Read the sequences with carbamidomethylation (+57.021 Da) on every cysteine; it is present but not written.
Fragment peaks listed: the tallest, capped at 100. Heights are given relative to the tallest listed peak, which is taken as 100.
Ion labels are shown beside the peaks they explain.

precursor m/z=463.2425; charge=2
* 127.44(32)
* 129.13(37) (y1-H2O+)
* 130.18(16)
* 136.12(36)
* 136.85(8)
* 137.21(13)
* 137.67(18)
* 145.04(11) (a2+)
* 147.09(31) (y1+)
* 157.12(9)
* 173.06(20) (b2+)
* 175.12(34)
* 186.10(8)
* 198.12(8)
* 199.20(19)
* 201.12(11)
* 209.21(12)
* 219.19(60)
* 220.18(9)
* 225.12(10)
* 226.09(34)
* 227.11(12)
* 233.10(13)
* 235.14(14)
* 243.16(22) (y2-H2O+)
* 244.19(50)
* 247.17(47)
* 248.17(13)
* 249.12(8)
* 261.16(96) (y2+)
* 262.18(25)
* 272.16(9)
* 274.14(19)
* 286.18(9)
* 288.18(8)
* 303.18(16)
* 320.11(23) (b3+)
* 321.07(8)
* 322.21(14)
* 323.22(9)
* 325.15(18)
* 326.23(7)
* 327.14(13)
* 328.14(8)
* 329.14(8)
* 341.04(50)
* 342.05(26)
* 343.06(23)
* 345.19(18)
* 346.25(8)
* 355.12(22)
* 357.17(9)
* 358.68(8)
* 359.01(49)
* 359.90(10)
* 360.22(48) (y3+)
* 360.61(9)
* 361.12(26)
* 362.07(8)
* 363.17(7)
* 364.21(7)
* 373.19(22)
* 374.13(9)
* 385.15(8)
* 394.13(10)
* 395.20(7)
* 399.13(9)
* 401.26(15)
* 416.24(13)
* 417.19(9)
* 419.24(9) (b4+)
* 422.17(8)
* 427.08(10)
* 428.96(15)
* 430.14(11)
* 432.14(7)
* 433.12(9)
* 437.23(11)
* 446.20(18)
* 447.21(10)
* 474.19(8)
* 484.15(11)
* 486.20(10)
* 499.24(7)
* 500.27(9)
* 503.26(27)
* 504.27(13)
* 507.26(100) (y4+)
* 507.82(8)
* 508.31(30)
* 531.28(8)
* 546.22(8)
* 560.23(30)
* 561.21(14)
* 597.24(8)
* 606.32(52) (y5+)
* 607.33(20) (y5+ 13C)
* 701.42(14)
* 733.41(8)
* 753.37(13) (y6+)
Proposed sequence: GDFVFVNK (confidence 99%)
Modifications: none | Monoisotopic mass: 924.4705 Da | Mass error: -0.1 ppm | Bonds covered: 6 of 7 | Source protein: Glycine--tRNA ligase beta subunit (glyS, Q10WA6) | Location: 111-118 | Precursor neutral mass: 924.470 Da | Residues whose order the peaks leave open: G1-D2

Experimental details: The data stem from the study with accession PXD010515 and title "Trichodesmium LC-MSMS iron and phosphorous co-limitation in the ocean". Sample: Trichodesmium erythraeum IMS101. Conditions of this sample: strain: IMS101. Peptides were generated by digestion with trypsin. Acquired on Orbitrap Fusion. Fragment masses are of low resolution, good to about 0.5 m/z.